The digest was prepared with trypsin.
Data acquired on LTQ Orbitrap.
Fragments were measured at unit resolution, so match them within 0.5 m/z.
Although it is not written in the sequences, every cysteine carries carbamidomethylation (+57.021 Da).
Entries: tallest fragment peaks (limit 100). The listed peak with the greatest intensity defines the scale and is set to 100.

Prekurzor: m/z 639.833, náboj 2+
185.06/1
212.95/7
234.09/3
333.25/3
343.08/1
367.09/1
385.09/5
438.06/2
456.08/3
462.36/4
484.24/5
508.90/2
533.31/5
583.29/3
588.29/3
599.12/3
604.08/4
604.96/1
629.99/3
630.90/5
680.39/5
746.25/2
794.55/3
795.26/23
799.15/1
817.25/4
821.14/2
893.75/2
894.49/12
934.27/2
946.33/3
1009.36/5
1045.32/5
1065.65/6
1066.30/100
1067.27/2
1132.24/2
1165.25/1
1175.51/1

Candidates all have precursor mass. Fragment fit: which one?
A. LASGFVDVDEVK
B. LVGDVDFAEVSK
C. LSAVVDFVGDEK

B

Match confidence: 0.99
Annotation:
- 234.09: y2
- 333.25: y3
- 462.36: y4
- 533.31: y5
- 680.39: y6
- 795.26: y7
- 894.49: y8
- 1009.36: y9
- 1066.30: y10
- 583.29: y11²⁺
- 212.95: b2
- 385.09: b4
- 484.24: b5
- 599.12: b6
- 746.25: b7
- 817.25: b8
- 946.33: b9
- 1045.32: b10
- 367.09: b4-H2O
- 185.06: a2
- 456.08: a5
- 630.90: prec-H2O²⁺
- 1067.27: y10 M+1